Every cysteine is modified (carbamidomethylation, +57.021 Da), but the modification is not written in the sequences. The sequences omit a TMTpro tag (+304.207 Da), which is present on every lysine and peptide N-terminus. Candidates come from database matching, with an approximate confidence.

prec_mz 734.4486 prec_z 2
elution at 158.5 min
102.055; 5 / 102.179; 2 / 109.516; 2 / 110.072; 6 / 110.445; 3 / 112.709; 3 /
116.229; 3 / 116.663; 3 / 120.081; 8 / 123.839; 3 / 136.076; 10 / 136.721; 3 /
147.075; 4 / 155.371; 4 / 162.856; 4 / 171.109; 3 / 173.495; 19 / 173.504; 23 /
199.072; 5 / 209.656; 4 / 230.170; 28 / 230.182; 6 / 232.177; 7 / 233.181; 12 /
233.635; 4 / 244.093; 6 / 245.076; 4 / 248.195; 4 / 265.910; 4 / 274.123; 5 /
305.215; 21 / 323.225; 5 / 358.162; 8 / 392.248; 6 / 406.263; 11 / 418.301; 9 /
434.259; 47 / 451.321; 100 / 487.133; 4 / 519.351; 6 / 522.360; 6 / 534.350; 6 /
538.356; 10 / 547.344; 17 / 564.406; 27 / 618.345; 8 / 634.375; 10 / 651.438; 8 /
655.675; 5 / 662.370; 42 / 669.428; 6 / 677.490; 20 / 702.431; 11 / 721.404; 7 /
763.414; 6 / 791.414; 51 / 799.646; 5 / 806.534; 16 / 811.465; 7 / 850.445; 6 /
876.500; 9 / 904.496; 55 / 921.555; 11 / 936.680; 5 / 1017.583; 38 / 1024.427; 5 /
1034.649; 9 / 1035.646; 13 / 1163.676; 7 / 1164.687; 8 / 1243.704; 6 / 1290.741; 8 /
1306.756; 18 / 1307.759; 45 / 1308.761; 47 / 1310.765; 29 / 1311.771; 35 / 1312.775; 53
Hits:
* EIDELIK: 0.95
Molecular formula: C54[13C]14H116N10[15N]4O20
Calculated mass: 1466.8841 Da
Error: -1.0 ppm
Matched intensity: 47%
Backbone bonds with an ion: 6 of 6
Neutral mass: 1466.883 Da
Annotated peaks: 451.321 = y1 +K, 564.406 = y2 +I, 677.490 = y3 +L, 806.534 = y4 +E, 921.555 = y5 +D, 1034.649 = y6 +I, 434.259 = b1 +E, 547.344 = b2 +I, 662.370 = b3 +D, 791.414 = b4 +E, 904.496 = b5 +L, 1017.583 = b6 +I, 406.263 = a1, 519.351 = a2, 634.375 = a3, 763.414 = a4, 876.500 = a5, 245.076 = int(DE), 358.162 = int(IDE), 102.055 = E immonium, 305.215 = intact tag

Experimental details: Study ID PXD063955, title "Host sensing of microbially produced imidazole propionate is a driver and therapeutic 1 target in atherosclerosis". The origin of the sample is Mus musculus. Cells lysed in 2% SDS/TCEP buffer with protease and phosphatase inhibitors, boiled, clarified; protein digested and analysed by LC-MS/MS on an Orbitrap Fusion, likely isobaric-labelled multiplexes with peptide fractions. Enzymatic digestion was performed using trypsin. The peptide ions were fragmented by HCD; the mass spectrometer was Orbitrap Fusion.